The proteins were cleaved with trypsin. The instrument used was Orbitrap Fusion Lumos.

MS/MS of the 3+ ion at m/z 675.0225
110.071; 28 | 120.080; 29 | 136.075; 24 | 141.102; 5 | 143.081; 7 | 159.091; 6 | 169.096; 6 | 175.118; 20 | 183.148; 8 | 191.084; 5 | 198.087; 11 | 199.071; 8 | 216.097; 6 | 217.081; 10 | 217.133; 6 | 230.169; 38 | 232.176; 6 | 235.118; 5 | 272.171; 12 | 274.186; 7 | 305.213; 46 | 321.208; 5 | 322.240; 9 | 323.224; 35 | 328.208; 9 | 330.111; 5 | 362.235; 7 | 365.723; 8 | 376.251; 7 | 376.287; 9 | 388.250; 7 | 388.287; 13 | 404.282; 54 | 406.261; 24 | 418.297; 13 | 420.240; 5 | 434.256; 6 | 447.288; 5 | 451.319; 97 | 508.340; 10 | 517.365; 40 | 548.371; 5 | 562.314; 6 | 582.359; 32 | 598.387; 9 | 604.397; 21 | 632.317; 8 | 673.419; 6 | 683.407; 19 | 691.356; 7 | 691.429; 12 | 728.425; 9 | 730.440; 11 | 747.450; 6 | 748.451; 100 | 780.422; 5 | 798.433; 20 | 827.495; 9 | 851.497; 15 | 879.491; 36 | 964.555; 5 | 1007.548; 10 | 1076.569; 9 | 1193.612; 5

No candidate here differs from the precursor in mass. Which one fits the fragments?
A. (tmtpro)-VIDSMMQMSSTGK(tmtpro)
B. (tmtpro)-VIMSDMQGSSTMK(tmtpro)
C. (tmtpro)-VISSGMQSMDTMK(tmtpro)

C. A count of matched b and y ions gives 4 for A, 5 for B and 11 for C.

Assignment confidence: very strong
Marked peaks: 198.087 [internal-QS-H2O], 199.071 [internal-DT-H2O], 216.097 [internal-QS], 217.081 [internal-DT], 305.213 [intact tag], 376.287 [a1+], 404.282 [b1+], 451.319 [y1+], 517.365 [b2+], 582.359 [y2+], 604.397 [b3+], 673.419 [b4-H2O+], 683.407 [y3+], 691.429 [b4+], 730.440 [b5-H2O+], 748.451 [b5+], 780.422 [y4-H2O+], 798.433 [y4+], 851.497 [a6+], 879.491 [b6+], 1007.548 [b7+], 1076.569 [b8-H2O+]